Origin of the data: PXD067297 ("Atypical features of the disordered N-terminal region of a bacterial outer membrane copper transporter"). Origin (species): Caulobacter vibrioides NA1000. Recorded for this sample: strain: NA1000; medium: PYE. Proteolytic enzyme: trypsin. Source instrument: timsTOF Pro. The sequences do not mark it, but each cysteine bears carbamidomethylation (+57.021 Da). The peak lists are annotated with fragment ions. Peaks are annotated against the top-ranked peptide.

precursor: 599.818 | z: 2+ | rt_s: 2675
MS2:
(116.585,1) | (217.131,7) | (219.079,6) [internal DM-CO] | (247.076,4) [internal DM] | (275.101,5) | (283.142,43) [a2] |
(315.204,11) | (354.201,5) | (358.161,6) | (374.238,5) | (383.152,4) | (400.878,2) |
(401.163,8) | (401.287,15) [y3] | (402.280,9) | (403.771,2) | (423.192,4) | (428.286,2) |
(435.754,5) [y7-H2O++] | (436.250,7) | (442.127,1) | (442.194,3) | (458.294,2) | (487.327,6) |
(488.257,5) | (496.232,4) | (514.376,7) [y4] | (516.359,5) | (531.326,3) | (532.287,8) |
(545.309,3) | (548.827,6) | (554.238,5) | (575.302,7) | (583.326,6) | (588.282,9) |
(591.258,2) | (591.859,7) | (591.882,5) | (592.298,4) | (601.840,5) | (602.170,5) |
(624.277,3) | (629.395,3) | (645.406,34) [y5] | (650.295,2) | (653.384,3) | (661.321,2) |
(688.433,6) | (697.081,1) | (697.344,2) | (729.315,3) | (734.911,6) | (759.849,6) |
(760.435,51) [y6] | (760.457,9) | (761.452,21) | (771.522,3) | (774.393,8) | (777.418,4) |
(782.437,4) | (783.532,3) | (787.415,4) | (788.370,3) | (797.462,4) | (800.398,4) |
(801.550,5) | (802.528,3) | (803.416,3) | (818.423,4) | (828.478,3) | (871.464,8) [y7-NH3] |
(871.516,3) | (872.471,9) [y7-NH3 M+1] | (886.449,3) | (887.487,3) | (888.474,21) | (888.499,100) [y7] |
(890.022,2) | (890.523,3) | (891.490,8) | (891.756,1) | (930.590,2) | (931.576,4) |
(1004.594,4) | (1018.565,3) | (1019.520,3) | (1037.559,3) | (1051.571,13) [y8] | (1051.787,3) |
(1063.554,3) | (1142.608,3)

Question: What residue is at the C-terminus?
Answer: Arginine, symbol R.

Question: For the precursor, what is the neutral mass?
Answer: 1197.621 Da, from (m/z − 1.00728) × 2.

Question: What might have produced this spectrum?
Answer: FYQDMLLIR
Certainty: 99%
Could also be: none